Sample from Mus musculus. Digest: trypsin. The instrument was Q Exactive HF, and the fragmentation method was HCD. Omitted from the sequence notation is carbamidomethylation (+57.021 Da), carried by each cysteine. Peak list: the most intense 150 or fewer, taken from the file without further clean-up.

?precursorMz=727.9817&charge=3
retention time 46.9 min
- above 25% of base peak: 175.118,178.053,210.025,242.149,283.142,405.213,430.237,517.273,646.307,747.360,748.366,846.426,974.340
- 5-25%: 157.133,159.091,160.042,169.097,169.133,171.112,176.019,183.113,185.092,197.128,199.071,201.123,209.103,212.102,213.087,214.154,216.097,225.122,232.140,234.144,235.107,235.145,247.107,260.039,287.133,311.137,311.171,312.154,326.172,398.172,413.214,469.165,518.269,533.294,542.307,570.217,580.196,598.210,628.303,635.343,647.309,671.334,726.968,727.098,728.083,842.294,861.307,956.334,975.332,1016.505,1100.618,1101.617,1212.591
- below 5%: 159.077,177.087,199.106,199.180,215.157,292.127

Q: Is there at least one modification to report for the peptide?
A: No, nothing to report.

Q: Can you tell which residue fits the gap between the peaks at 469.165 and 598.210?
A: It works out to 129.045, which fits glutamate (E) (residue mass 129.043).

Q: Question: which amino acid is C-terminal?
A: Arginine (R).

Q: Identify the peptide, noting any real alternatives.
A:
  ESDHEFDNFSQVTESPTGR 99%

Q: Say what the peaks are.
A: y1 at 175.118, y2 at 232.140, y4 at 430.237, y5 at 517.273, y6 at 646.307, y7 at 747.360, y8 at 846.426, b4 at 469.165, b5 at 598.210, b8 at 974.340, y4-NH3 at 413.214, y6-H2O at 628.303, b2-H2O at 199.071, b5-H2O at 580.196, b7-H2O at 842.294, b8-H2O at 956.334, a5 at 570.217, y6 M+1 at 647.309, y7 M+1 at 748.366